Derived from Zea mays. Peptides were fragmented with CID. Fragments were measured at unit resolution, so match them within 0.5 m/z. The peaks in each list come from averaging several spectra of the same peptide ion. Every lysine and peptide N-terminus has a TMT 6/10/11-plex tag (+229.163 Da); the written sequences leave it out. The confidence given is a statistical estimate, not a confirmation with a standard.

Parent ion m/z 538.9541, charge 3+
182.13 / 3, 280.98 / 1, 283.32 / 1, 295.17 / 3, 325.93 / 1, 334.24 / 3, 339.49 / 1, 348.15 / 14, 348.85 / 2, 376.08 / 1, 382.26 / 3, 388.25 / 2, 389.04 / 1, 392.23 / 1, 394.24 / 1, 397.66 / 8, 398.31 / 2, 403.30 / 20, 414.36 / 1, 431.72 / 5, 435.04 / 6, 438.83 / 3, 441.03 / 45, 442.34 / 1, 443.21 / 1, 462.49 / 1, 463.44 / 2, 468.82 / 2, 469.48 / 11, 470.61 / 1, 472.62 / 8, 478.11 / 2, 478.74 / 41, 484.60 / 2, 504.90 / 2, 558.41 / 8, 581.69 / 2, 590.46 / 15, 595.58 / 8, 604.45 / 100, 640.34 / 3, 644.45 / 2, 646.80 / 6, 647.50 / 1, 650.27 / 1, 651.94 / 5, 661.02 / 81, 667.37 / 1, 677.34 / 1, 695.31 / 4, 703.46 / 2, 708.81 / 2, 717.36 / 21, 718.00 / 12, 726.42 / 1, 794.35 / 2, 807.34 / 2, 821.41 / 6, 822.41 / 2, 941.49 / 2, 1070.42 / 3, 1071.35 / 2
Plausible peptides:
  NVDHVFEHLLY (confident)
Elemental formula: C73[13C]4H112N17[15N]O20; Theoretical neutral mass: 1613.8405 Da; Intensity explained: 75%; Stretches of unproven order: N1-D3
Matched peaks:
b8++	604.45
b9++	661.02
b9+++	441.03
b10+++	478.74
b10++	717.36
b8+++	403.30
b4++	348.15
b10-H2O+++	472.62
b3	558.41
y6	821.41
b9-H2O++	651.94
b4	695.31
b7	1070.42
y1	182.13
y2	295.17
b6	941.49
b5	794.35
y6 isotope	822.41
b7 isotope	1071.35